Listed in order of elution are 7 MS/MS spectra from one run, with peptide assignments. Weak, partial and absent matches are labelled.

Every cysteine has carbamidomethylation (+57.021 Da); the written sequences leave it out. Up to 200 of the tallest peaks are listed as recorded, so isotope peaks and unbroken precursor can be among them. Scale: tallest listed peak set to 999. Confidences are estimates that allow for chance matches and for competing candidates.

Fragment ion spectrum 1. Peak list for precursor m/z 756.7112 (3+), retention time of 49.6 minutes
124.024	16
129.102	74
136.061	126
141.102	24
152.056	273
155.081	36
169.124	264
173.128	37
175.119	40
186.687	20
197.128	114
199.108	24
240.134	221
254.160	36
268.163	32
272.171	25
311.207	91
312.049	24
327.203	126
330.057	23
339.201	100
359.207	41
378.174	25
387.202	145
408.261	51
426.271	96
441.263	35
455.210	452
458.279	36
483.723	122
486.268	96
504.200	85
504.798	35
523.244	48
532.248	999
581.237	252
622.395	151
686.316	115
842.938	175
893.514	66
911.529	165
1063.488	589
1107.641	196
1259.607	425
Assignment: VPAAFPTKVPVPGPGS[+79.9663]GGNGPER - 0.98
Assigned peaks: [(155.081, "int(PG)"), (175.119, "y1"), (197.128, "b2"), (199.108, "int(PT)"), (240.134, "int(PAA)"), (268.163, "b3"), (311.207, "a4"), (327.203, "int(PTK)"), (339.201, "b4"), (378.174, "y8-H3PO4^2+"), (387.202, "int(PAAF)"), (426.271, "int(PTKV)"), (455.210, "y10-H3PO4^2+"), (483.723, "y11-H3PO4^2+"), (486.268, "b5"), (504.200, "y10^2+"), (504.798, "b10^2+"), (532.248, "y12-H3PO4^2+"), (581.237, "y12^2+"), (686.316, "y7"), (842.938, "y18-H3PO4^2+"), (893.514, "b9-H2O"), (911.529, "b9"), (1063.488, "y12-H3PO4"), (1107.641, "b11"), (1259.607, "y14-H3PO4")]

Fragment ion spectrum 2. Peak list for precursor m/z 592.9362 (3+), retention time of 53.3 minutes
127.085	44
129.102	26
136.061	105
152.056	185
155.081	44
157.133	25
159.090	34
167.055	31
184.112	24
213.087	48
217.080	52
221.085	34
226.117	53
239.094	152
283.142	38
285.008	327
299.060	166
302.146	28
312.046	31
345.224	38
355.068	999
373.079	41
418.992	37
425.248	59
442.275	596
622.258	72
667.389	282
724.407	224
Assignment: ASTPDWVS[+79.9663]EGPQPGLR - 0.50 or AST[+79.9663]PDWVSEGPQPGLR - 0.25 or AS[+79.9663]TPDWVSEGPQPGLR - 0.15
Too few site-determining ions to place the modification firmly.
Assigned peaks (best match): [(159.090, "immonium W"), (283.142, "int(GPQ)"), (345.224, "y3"), (425.248, "y4-NH3"), (442.275, "y4"), (667.389, "y6"), (724.407, "y7")]

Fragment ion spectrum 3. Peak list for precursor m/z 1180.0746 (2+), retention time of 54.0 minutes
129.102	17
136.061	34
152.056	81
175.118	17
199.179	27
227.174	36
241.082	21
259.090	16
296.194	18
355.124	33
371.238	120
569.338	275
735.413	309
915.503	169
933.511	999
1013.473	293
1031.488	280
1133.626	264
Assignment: LLEENETEAVTVPTPS[+79.9663]PTPVR - 0.85 or anything else - 0.15
Assigned peaks: [(175.118, "y1"), (199.179, "a2"), (227.174, "b2"), (241.082, "int(EE-H2O)"), (259.090, "int(EE)"), (371.238, "y3"), (569.338, "y5"), (735.413, "y7-H3PO4"), (933.511, "y9-H3PO4"), (1013.473, "y9-H2O"), (1031.488, "y9"), (1133.626, "y11-H3PO4")]

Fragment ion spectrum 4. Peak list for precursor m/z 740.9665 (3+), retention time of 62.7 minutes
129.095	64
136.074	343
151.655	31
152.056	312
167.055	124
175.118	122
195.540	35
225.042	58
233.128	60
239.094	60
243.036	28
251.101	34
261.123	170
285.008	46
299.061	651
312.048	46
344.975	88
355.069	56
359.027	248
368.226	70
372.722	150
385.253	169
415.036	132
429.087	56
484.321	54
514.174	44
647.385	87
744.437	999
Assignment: S[+79.9663]EAEDEDDEDYVPYVPLR - 0.80 or SEAEDEDDEDY[+79.9663]VPYVPLR - 0.10
Too few site-determining ions to place the modification firmly.
Assigned peaks (best match): [(136.074, "immonium Y"), (175.118, "y1"), (233.128, "int(PY-CO)"), (261.123, "int(PY)"), (368.226, "y3-NH3"), (372.722, "y6^2+"), (385.253, "y3"), (484.321, "y4"), (514.174, "b5-H3PO4"), (647.385, "y5"), (744.437, "y6")]

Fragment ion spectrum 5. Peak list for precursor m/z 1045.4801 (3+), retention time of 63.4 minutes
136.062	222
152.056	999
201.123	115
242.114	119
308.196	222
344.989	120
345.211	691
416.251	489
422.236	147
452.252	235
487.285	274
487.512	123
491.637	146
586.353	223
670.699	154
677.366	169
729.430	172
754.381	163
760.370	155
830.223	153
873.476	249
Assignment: GSPPLPAGPVPSQDITLS[+79.9663]S[+79.9663]EEEAEVAAPTK - 0.25 or GSPPLPAGPVPS[+79.9663]QDITLS[+79.9663]SEEEAEVAAPTK - 0.20 or GSPPLPAGPVPSQDIT[+79.9663]LSS[+79.9663]EEEAEVAAPTK - 0.15 or GSPPLPAGPVPS[+79.9663]QDITLSS[+79.9663]EEEAEVAAPTK - 0.15 or anything else - 0.25
Too few site-determining ions to place the modification firmly.
Assigned peaks (best match): [(242.114, "b3"), (308.196, "int(PPL)"), (345.211, "y3"), (416.251, "y4"), (422.236, "int(PAGPV)"), (452.252, "b5"), (487.285, "y5"), (586.353, "y6"), (677.366, "b8"), (873.476, "b10")]

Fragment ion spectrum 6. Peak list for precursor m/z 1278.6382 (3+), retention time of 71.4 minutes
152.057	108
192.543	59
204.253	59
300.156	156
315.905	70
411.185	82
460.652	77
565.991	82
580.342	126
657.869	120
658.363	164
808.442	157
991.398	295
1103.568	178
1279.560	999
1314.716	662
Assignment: LQGELLPTYTHYLPPGS[+79.9663]PTPYNPPLAGAPMPLTHL - 0.20 or LQGELLPTYTHYLPPGSPT[+79.9663]PYNPPLAGAPMPLTHL - 0.15 or LQGELLPTYTHY[+79.9663]LPPGSPTPYNPPLAGAPMPLTHL - 0.10 or LQGELLPTY[+79.9663]THYLPPGSPTPYNPPLAGAPMPLTHL - 0.05 or anything else - 0.50
Too few site-determining ions to place the modification firmly.
Assigned peaks (best match): [(300.156, "int(GEL)"), (411.185, "b4-NH3"), (580.342, "y5"), (657.869, "y13^2+"), (808.442, "y7"), (1314.716, "y13")]

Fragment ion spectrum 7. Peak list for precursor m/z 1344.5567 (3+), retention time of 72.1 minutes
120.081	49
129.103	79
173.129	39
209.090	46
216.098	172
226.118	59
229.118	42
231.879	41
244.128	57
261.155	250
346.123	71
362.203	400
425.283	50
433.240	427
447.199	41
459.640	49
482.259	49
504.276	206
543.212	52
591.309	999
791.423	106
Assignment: SQSEESASAFSADDLMSIDLAEQMANDS[+79.9663]DDSISAATNK - 0.25 or SQSEESAS[+79.9663]AFSADDLMSIDLAEQMANDSDDSISAATNK - 0.05 or SQS[+79.9663]EESASAFSADDLMSIDLAEQMANDSDDSISAATNK - 0.05 or SQSEESASAFS[+79.9663]ADDLMSIDLAEQMANDSDDSISAATNK - 0.05 or anything else - 0.60
Too few site-determining ions to place the modification firmly.
Assigned peaks (best match): [(120.081, "immonium F"), (129.103, "y1-H2O"), (216.098, "b2"), (229.118, "int(DL)"), (244.128, "y2-NH3"), (261.155, "y2"), (346.123, "int(SEE)"), (362.203, "y3"), (433.240, "y4"), (504.276, "y5"), (591.309, "y6"), (791.423, "y8")]

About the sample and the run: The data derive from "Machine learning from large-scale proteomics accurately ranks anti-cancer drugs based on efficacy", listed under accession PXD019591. The sample derives from Homo sapiens. Conditions of this sample: material: cancer cell line. Proteolysis: trypsin. Spectra from Q Exactive Plus.